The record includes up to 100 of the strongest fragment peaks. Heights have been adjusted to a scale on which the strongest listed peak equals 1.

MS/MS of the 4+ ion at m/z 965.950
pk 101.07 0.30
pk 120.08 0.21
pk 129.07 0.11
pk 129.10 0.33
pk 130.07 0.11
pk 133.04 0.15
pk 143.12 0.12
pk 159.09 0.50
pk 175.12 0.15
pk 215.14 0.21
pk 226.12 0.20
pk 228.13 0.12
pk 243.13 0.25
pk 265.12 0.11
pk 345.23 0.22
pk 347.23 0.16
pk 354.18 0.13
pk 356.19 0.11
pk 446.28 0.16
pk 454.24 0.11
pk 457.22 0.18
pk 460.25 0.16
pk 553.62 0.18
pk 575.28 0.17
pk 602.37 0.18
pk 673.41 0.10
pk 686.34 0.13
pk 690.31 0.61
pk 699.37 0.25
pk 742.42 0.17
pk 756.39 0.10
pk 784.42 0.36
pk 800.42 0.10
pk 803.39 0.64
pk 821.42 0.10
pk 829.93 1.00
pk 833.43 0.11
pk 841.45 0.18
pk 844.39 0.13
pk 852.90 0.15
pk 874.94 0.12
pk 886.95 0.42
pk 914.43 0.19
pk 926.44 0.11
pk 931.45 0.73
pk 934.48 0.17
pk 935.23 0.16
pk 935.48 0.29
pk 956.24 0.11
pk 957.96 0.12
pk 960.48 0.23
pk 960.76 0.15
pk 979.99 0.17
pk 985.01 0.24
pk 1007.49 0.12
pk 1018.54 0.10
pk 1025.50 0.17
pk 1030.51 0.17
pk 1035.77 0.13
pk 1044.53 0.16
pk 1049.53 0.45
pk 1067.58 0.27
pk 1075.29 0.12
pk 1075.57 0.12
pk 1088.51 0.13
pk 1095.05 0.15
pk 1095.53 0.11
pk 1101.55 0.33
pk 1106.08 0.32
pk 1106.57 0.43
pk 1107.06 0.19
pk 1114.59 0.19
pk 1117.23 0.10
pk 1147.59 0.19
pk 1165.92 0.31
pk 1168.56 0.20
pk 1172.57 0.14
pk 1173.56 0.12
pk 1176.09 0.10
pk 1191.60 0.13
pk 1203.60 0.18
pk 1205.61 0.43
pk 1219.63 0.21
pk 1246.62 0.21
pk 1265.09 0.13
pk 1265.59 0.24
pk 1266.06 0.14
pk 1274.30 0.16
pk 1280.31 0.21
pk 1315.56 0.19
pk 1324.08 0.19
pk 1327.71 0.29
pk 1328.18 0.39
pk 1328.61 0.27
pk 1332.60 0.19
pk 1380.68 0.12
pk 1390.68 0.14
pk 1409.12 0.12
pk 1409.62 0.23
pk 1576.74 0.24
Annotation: {"immonium Q": 101.07, "immonium F": 120.08, "immonium C(cam)": 133.04, "y1": 175.12, "a2": 265.12, "y3": 345.23, "internal PQQ": 354.18, "y8-18^2": 457.22, "y4": 460.25, "y5": 575.28, "y6": 690.31, "y7": 803.39, "y8-17": 914.43, "b7": 926.44, "y8": 931.45, "b8-18": 1007.49, "b8": 1025.50, "y9": 1044.53, "y19^2": 1088.51, "y10": 1101.55, "b9": 1172.57, "y22^2": 1265.09, "y22^2 isotope": 1265.59, "b10-17": 1315.56, "b21^2": 1324.08, "b10": 1332.60, "b23^2": 1409.12, "y24-18^2": 1409.62}
Proposed peptide: EYNDYKLVFC[+57.0215]PQQAEDNKC[+57.0215]EDIGIQIDDDGIR
Reliability: probable, 90%
Theoretical neutral mass: 3859.7305 Da
Share of listed intensity explained: 30%
Cleavages seen: 15 of 31
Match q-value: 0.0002
Measured neutral mass: 3859.771 Da
Order taken from the database: E1-L7, P11-Q13, A14-D21, G30-I31

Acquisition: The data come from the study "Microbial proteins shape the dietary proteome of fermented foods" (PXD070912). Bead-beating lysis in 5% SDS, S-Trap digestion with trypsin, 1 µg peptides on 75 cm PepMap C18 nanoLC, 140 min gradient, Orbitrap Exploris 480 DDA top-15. Protein digestion was performed with trypsin. Spectra from Orbitrap Exploris 480, fragmentation method HCD.